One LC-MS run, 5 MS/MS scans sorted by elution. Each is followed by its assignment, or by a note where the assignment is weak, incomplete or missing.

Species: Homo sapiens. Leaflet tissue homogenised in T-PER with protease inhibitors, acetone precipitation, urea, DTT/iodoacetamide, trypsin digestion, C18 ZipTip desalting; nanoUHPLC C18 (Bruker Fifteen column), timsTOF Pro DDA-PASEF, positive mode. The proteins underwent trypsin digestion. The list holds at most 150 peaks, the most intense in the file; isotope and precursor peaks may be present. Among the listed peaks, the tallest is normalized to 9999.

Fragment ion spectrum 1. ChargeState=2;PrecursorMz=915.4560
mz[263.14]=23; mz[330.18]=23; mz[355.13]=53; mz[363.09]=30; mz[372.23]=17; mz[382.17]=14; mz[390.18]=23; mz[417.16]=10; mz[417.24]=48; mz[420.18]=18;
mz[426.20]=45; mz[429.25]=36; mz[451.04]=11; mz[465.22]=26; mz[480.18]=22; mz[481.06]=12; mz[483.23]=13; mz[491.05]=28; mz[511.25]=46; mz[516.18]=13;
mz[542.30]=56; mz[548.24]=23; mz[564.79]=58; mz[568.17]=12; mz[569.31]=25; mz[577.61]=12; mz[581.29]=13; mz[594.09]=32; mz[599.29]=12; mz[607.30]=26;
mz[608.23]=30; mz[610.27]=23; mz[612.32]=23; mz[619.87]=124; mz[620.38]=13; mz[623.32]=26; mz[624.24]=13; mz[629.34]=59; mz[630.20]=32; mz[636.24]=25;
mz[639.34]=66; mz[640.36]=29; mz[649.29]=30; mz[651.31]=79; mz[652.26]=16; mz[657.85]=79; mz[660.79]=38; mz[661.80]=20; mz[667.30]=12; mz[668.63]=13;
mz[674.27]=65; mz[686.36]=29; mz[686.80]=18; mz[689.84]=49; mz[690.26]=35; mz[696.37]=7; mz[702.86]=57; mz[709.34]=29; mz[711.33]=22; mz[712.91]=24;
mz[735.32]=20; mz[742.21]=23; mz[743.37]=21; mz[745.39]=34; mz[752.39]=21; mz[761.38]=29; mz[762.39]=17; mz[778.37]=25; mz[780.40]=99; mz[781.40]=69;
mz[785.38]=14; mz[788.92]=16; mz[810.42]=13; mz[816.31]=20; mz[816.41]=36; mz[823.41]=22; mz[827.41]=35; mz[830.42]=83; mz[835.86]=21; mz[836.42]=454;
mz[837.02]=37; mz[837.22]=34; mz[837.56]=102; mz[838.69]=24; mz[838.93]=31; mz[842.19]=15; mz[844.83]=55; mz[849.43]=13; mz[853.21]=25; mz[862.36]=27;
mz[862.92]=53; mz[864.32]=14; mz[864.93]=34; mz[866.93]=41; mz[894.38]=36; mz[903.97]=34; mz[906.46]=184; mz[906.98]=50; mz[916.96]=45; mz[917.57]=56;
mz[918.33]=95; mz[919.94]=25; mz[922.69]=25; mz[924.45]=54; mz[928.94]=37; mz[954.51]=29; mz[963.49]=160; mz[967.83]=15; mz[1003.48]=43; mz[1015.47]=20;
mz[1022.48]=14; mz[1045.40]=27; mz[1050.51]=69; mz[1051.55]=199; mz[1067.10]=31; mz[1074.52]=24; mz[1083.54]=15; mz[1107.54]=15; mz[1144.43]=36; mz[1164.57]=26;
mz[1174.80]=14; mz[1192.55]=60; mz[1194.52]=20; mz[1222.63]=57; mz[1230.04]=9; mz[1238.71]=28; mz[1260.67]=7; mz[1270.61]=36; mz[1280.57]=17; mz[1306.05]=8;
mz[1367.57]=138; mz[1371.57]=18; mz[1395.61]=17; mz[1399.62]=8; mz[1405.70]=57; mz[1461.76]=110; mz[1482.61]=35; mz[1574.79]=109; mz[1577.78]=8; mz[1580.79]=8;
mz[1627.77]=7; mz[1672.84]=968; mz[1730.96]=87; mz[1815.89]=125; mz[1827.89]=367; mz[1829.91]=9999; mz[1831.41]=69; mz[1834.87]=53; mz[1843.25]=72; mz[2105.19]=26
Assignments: y4 (372.23), y5 (429.25), y8 (696.37), y10 (906.46), y11 (963.49), y12 (1050.51), y16 2+ (702.86), y18 (1574.79), y19 2+ (836.42), y20 2+ (864.93), b5 (426.20), b8 (667.30), b9 (780.40), b11 (924.45), y19-H2O 2+ (827.41), b8-H2O (649.29), b12-H2O (1003.48), b15-H2O (1270.61), a9 (752.39), precursor (1829.91), b9 13C (781.40)
Proposed sequence: TGPP[Oxidation]GPSGISGPP[Oxidation]GPP[Oxidation]GPAGK
Certainty: less likely, 25%

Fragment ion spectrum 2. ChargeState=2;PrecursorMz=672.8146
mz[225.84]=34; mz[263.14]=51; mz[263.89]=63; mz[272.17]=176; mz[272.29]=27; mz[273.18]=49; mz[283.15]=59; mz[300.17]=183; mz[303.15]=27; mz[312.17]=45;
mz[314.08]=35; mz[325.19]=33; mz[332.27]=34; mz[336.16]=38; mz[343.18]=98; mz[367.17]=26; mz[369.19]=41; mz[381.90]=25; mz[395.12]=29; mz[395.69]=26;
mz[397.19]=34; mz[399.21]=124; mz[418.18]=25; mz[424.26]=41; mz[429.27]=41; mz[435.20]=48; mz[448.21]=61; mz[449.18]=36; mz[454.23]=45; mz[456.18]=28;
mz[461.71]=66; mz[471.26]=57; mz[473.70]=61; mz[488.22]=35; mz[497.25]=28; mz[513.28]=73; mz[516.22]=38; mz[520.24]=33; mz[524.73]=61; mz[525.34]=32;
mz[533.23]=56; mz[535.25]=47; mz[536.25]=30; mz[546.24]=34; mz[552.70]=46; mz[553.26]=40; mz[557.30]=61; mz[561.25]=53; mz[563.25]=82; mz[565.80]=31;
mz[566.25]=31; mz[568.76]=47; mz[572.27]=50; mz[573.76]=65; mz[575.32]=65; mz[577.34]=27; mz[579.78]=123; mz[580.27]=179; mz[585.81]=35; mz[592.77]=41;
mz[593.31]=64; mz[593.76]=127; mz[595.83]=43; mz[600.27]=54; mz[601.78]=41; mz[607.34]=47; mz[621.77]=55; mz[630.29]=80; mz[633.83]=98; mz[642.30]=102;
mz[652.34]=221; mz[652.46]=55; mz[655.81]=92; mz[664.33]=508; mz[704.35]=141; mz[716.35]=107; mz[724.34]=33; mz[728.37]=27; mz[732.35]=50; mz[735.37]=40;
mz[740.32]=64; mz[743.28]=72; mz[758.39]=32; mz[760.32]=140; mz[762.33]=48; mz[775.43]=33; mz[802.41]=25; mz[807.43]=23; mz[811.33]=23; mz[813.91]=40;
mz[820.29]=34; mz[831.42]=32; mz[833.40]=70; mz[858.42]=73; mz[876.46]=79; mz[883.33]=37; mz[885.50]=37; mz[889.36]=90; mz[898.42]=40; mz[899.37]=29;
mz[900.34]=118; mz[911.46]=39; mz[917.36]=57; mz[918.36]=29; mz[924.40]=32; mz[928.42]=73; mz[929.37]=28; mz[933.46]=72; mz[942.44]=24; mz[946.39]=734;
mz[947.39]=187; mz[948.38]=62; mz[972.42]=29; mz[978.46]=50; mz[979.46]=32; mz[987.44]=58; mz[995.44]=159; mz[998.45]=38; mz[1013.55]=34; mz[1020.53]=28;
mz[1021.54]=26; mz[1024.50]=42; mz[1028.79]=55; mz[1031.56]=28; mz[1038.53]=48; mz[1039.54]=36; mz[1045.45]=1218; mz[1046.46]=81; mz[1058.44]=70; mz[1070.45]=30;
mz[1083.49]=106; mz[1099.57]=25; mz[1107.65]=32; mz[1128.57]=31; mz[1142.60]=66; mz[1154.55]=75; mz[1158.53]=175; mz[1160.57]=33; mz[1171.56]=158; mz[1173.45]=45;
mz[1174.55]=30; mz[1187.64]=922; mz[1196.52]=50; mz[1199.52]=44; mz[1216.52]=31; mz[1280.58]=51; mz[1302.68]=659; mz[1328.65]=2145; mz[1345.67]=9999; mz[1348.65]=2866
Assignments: y3 (435.20), y5 (760.32), y6 (889.36), y7 (946.39), y7 2+ (473.70), y8 (1045.45), y9 (1158.53), y9 2+ (579.78), b2 (300.17), b6 (716.35), b8 (1070.45), y3-NH3 (418.18), y5-NH3 (743.28), y7-NH3 (929.37), a2 (272.17), a2 13C (273.18), y7 13C (947.39), y7 13C2 (948.38), y8 13C (1046.46)
Proposed sequence: WLVGEMH[Carbamidomethyl]C[Carbamidomethyl]QK
Certainty: less likely, 30%
Also possible: WLVGEM[Carbamidomethyl]HC[Carbamidomethyl]QK - less likely, 10%

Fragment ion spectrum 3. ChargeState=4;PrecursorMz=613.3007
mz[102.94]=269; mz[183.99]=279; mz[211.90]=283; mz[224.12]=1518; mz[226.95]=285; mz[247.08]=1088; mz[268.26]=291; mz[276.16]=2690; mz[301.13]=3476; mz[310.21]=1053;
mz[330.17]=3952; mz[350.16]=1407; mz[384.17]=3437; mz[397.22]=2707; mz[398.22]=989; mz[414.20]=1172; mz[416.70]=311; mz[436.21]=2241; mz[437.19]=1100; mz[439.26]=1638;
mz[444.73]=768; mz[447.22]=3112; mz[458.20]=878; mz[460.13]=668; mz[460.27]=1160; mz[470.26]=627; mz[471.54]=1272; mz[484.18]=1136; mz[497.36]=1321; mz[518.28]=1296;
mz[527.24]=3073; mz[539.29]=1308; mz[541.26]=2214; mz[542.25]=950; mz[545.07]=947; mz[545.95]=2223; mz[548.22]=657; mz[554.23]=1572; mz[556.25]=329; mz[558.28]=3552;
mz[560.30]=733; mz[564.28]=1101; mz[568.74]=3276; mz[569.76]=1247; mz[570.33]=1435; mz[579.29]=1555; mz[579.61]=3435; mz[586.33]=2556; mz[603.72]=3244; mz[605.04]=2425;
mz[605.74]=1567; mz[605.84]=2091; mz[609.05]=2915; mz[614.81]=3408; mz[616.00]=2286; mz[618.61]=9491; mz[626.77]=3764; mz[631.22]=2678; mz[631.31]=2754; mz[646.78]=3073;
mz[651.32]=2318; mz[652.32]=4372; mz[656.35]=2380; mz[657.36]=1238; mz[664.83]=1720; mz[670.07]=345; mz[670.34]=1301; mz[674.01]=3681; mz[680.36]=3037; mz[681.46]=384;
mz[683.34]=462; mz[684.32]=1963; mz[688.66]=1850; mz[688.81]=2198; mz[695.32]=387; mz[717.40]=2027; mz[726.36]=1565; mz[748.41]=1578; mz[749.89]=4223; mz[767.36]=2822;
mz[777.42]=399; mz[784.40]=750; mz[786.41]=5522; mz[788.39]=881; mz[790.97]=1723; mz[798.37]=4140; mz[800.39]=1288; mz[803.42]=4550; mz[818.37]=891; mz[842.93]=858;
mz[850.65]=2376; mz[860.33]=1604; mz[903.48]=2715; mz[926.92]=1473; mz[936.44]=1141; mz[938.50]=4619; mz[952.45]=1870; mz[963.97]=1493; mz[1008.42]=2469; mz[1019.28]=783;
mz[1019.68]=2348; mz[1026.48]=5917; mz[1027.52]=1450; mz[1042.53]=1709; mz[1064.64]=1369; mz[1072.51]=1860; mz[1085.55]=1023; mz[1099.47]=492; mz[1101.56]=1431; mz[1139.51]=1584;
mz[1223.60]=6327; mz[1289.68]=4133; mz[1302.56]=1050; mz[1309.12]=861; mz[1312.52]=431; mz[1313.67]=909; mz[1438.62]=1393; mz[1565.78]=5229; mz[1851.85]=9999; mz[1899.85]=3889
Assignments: y2 (276.16), y8 (938.50), y9 (1085.55), y12 2+ (749.89), y13 3+ (545.95), b2 (301.13), b9 2+ (569.76), b10 2+ (626.77), b11 2+ (683.34), b14 3+ (579.61), b15 (1851.85), y7-NH3 (784.40), precursor-NH3 4+ (609.05)
Proposed sequence: HYLETGNHWNIFHSDPLIEK
Certainty: almost certain, 98%
Theoretical neutral mass: 2449.1815 Da; Taxon: Homo sapiens; Stretches of unproven order: H1-Y2, L3-N7, H13-S14, P16-I18, E19-K20

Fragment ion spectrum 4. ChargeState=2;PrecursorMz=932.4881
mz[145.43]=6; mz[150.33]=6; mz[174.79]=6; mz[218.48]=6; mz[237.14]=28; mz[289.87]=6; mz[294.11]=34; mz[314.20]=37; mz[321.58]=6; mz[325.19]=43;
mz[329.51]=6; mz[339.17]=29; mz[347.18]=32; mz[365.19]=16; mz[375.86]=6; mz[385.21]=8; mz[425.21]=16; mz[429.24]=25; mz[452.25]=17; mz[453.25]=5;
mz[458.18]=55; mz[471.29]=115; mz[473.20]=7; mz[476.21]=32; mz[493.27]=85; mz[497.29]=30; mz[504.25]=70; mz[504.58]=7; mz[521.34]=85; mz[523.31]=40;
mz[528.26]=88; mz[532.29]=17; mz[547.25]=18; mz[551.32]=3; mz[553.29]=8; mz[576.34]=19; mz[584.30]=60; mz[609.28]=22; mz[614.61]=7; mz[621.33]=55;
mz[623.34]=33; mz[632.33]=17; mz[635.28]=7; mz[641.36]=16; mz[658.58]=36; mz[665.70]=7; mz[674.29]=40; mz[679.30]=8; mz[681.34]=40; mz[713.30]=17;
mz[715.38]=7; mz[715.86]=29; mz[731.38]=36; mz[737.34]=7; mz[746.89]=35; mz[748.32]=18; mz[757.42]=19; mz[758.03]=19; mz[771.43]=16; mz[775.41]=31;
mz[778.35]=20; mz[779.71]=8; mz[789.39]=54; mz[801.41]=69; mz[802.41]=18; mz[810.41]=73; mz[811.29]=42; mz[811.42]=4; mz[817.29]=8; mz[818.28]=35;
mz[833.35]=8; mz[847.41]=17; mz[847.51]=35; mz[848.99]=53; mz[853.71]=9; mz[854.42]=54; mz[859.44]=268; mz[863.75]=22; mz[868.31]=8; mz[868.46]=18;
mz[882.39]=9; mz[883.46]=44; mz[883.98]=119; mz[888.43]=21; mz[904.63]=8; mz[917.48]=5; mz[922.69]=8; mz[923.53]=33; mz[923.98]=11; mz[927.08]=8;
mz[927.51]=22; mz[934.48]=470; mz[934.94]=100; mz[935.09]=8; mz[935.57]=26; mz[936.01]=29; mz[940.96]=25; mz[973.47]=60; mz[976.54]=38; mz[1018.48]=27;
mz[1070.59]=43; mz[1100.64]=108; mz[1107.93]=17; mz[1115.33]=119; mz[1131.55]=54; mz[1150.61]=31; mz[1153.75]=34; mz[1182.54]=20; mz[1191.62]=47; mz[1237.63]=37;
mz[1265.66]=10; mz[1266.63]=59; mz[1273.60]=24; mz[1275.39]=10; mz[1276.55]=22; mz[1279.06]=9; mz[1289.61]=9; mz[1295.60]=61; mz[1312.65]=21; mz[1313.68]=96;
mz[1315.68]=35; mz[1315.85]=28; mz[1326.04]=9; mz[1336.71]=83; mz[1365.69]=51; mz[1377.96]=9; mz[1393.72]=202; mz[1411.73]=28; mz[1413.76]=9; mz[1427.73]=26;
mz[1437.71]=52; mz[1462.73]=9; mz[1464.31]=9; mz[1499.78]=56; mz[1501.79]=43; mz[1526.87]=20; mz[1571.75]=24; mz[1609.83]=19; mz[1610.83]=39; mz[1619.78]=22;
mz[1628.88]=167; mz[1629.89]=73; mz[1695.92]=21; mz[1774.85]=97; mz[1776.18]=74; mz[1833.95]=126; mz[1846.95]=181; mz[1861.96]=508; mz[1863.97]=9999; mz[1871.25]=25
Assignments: y5 (471.29), y9 (976.54), y12 (1336.71), y13 (1499.78), b2 (237.14), b3 (365.19), b4 (528.26), b7 (888.43), b15 2+ (859.44), y14-H2O (1609.83), y14-NH3 (1610.83), b3-H2O (347.18), precursor-NH3 2+ (923.98), precursor (1863.97)
Proposed sequence: VHQYFNVELIQPGAVK with a sodium ion in place of a proton (+21.982 Da); the site is not settled
Certainty: about even, 40%

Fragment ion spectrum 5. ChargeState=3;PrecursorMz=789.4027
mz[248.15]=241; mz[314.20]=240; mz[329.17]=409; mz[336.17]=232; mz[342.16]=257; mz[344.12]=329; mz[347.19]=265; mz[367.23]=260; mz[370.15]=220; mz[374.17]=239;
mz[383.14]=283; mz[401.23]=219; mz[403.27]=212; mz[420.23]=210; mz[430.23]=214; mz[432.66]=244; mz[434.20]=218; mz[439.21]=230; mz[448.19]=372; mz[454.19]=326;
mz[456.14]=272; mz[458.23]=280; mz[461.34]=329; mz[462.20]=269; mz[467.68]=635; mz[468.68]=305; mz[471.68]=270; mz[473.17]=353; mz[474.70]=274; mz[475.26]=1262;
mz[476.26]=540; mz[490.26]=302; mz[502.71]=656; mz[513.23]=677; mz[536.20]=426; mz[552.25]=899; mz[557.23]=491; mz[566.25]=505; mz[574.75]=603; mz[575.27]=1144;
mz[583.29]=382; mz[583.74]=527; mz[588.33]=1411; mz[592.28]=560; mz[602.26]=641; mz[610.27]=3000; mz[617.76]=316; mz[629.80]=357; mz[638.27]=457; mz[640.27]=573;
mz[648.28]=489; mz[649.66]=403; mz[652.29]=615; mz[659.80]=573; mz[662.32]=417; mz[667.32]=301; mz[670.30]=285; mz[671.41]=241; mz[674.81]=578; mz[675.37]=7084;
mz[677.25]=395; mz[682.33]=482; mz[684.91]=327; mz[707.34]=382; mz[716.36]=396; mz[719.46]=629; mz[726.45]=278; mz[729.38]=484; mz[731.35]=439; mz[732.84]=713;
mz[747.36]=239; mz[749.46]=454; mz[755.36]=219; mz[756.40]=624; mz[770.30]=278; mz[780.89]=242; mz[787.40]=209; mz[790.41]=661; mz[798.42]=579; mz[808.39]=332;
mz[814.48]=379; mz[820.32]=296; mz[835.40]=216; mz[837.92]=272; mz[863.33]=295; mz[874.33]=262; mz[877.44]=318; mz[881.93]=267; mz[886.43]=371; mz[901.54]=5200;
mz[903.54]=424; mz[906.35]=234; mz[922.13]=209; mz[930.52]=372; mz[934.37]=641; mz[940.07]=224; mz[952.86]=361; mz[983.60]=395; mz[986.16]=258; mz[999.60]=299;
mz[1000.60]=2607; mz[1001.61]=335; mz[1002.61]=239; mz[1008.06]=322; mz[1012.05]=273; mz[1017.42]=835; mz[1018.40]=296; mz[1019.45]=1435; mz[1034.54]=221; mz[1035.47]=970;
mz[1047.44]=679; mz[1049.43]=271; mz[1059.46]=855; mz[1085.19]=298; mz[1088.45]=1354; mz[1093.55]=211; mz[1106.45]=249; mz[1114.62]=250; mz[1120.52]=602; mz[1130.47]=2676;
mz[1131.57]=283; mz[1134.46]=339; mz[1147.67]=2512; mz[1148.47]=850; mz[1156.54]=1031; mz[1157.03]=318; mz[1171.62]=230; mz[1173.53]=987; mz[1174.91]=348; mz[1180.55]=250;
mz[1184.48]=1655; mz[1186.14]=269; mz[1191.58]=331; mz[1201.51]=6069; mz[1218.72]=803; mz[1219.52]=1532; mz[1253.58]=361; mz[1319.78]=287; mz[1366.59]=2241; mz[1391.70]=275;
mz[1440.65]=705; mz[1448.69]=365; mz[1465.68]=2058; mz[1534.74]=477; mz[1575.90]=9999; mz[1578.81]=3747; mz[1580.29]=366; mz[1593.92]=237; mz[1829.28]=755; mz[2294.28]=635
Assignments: y3 (347.19), y4 (475.26), y5 (588.33), y6 (675.37), y8 (901.54), y9 (1000.60), y10 (1147.67), y11 (1218.72), y12 (1319.78), y18 2+ (1012.05), b3 (344.12), b4 (473.17), b7 (863.33), b8 (934.37), b8 2+ (467.68), b9 (1047.44), b10 (1148.47), b10 2+ (574.75), b11 (1219.52), b11 2+ (610.27), b12 (1366.59), b13 (1465.68), y4-NH3 (458.23), b4-NH3 (456.14), b10-H2O (1130.47), b11-H2O (1201.51), b12-H2O 2+ (674.81), b14-H2O 2+ (780.89), b15-NH3 2+ (837.92), a9 (1019.45), KDM[Oxidation]A internal (462.20), y4 13C (476.26), y9 13C (1001.61), y9 13C2 (1002.61)
Proposed sequence: N[Deamidated]NNEKDM[Oxidation]ALTAFVLISLQEAK
Certainty: more likely than not, 75%
Also possible: NN[Deamidated]NEKDM[Oxidation]ALTAFVLISLQEAK - less likely, 15%; NNN[Deamidated]EKDM[Oxidation]ALTAFVLISLQEAK - less likely, 5%
Taxon: Homo sapiens